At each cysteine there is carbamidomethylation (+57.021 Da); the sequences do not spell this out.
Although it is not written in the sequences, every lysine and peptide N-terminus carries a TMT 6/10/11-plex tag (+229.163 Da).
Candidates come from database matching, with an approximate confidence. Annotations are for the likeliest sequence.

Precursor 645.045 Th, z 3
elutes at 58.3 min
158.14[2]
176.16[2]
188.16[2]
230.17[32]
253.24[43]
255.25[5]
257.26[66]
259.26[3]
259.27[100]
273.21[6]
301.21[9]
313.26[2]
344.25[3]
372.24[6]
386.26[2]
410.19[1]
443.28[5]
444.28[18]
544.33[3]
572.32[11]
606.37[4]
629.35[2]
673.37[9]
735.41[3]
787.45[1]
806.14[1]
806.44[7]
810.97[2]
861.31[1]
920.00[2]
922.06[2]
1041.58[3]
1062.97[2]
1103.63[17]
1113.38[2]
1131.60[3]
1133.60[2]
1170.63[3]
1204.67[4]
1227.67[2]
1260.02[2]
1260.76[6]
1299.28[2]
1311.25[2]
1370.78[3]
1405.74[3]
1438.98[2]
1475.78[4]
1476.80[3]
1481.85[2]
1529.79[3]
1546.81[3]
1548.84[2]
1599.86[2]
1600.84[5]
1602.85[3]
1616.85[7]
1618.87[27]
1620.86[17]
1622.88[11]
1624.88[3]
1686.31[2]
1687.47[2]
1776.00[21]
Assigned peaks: 606.37 = y3 | 735.41 = y4 | 806.44 = y5 | 1260.76 = y7 | 301.21 = b1 | 372.24 = b2 | 443.28 = b3 | 572.32 = b4 | 673.37 = b5 | 273.21 = a1 | 344.25 = a2 | 544.33 = a4 | 230.17 = whole tag
Possible peptides: {"AAAETPKAEKTE": "90%"}
Modified residues: only the fixed ones
Elemental formula: C76[13C]12H148N17[15N]3O27
Theoretical neutral mass: 1932.1136 Da
Bonds covered: 8 of 11
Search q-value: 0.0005
Protein match: Histone H1/5 (MGAL_10B007301, A0A8B6ETA9)
Protein's organism: Mytilus galloprovincialis
Neutral mass: 1932.113 Da
Order not fixed by the main ion series: P6-K7, K10-E12

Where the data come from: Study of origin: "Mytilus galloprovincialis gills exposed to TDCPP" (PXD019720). Source organism: Mytilus galloprovincialis. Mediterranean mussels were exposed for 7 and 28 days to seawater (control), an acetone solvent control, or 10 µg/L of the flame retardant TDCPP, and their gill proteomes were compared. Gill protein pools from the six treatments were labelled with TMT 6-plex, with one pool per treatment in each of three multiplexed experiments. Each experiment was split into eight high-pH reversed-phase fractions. Recorded for this sample: run type: fraction series; material: gills; mixed conditions: control, solvent control (acetone) and TDCPP 10 µg/L at 7 and 28 days; extract: high pH reversed-phase peptide fraction; fraction: fraction 3. The digesting enzyme was trypsin. Measured on LTQ Orbitrap Elite.